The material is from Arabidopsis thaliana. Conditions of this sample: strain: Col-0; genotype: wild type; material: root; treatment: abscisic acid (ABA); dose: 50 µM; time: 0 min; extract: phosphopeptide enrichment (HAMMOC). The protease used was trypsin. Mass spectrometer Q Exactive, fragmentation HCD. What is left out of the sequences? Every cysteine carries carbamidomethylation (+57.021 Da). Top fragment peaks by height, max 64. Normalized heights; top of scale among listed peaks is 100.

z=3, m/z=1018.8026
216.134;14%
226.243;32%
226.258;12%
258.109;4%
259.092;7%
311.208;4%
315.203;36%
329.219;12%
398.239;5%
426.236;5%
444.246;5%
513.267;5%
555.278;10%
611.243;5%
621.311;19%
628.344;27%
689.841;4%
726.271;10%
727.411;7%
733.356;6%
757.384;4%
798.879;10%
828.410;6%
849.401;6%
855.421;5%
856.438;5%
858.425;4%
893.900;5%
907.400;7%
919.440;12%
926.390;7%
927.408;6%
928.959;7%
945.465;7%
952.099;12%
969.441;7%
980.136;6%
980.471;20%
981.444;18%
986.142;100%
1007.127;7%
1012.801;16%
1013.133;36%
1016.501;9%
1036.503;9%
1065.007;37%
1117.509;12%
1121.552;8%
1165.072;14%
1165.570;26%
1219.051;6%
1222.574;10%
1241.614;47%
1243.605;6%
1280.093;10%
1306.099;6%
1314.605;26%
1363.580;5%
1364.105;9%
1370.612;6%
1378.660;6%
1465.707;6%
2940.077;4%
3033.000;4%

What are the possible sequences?
LSKS[Phospho]DDSLGSQFLMSHPQASTGQQEPAK
Conf.: high
Close rivals: none

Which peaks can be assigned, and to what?
315.203 [y3]; 444.246 [y4]; 757.384 [y7]; 858.425 [y8]; 945.465 [y9]; 1016.501 [y10]; 1241.614 [y12]; 621.311 [y12(2+)]; 1378.660 [y13]; 689.841 [y13(2+)]; 1465.707 [y14]; 733.356 [y14(2+)]; 798.879 [y15(2+)]; 855.421 [y16(2+)]; 928.959 [y17(2+)]; 1036.503 [y19(2+)]; 1065.007 [y20(2+)]; 1121.552 [y21(2+)]; 1165.072 [y22(2+)]; 1222.574 [y23(2+)]; 1280.093 [y24(2+)]; 1363.580 [y25(2+)]; 952.099 [y26(3+)]; 329.219 [b3]; 611.243 [b5]; 726.271 [b6]; 926.390 [b8]; 907.400 [b16(2+)]; 1370.612 [b25(2+)]; 426.236 [y4-18]; 555.278 [y5-17]; 1314.605 [y25-98(2+)]; 311.208 [b3-18]; 398.239 [b4-98]; 513.267 [b5-98]; 828.410 [b8-98]; 986.142 [precursor-98(3+)]; 1012.801 [precursor-18(3+)]; 1013.133 [precursor-17(3+)]; 216.134 [int. SK]; 258.109 [int. QE]; 1165.570 [y22(2+) iso1]